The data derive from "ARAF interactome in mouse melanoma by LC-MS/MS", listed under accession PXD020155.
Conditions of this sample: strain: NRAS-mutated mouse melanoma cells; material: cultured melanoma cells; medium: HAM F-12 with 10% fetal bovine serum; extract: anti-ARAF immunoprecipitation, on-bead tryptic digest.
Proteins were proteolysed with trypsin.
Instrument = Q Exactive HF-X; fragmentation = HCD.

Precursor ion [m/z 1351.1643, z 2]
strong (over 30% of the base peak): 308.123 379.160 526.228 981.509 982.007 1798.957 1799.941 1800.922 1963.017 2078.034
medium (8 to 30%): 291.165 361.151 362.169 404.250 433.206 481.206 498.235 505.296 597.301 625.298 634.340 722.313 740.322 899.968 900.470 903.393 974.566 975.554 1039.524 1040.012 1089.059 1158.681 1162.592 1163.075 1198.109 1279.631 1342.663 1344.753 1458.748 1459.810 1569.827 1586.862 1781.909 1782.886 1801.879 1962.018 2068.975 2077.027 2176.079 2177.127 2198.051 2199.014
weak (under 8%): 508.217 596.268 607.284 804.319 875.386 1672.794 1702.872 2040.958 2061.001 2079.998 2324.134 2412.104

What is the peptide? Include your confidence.
SGYAFVDYPDQNWAIRAIETLSGK
Confidence: 99%
Competing matches: none close

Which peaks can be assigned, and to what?
- y3, 291.165
- b3, 308.123
- b4-18, 361.151
- int. FVD, 362.169
- b4, 379.160
- y4, 404.250
- int. AFVD, 433.206
- a5, 498.235
- y5, 505.296
- b5-18, 508.217
- b5, 526.228
- a6, 597.301
- b6-18, 607.284
- b6, 625.298
- y6, 634.340
- b7-18, 722.313
- b7, 740.322
- a8, 875.386
- y16^2, 899.968
- b8, 903.393
- y9, 974.566
- y17^2, 981.509
- y17^2 iso1, 982.007
- y11, 1158.681
- p-17^2, 1342.663
- y12, 1344.753
- y14-17, 1569.827
- y14, 1586.862
- y16-17, 1781.909
- y16, 1798.957
- y17, 1962.018
- y17 iso1, 1963.017
- y18, 2077.027
- y18 iso1, 2078.034
- y19, 2176.079

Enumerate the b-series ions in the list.
b3, b4, b5, b6, b7 and b8.

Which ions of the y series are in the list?
y3, y4, y5, y6, y9, y11, y12, y14, y16, y17, y18 and y19.